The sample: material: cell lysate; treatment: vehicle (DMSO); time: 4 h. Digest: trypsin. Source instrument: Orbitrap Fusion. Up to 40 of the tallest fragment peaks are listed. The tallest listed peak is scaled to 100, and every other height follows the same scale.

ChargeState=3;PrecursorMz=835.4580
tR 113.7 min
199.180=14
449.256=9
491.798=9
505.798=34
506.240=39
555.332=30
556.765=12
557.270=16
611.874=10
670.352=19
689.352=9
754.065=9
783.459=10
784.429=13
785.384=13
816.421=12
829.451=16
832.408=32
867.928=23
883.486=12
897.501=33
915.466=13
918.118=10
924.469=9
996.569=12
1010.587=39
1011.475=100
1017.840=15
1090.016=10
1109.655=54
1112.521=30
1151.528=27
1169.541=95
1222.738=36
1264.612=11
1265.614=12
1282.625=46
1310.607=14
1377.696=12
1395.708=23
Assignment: ILKEDLANLVIIGTPEDIGEHSK (confident)
Theoretical neutral mass: 2503.3534 Da; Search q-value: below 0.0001; Protein: Phosphate acetyltransferase (pta, A0ABV1D5M5); Position in protein: 35-57; Precursor neutral mass: 2503.352 Da; Order not shown by the fragments: I1-A7, P15-E16, G19-K23
Fragment ions:
m/z 1011.475: y9+
m/z 1169.541: y11+
m/z 1109.655: b10+
m/z 1282.625: y12+
m/z 1010.587: b9+
m/z 506.240: y9++
m/z 1222.738: b11+
m/z 505.798: b9++
m/z 897.501: b8+
m/z 1112.521: y10+
m/z 555.332: b10++
m/z 1151.528: y11-H2O+
m/z 1395.708: y13+
m/z 670.352: y6+
m/z 557.270: y5+
m/z 829.451: precursor-H2O+++
m/z 199.180: a2+
m/z 785.384: y7+
m/z 556.765: y10++
m/z 1265.614: y12-H2O+ M+1
m/z 1377.696: y13-H2O+
m/z 1264.612: y12-H2O+
m/z 611.874: b11++
m/z 783.459: b7+
m/z 689.352: y13-H2O++
m/z 449.256: b8++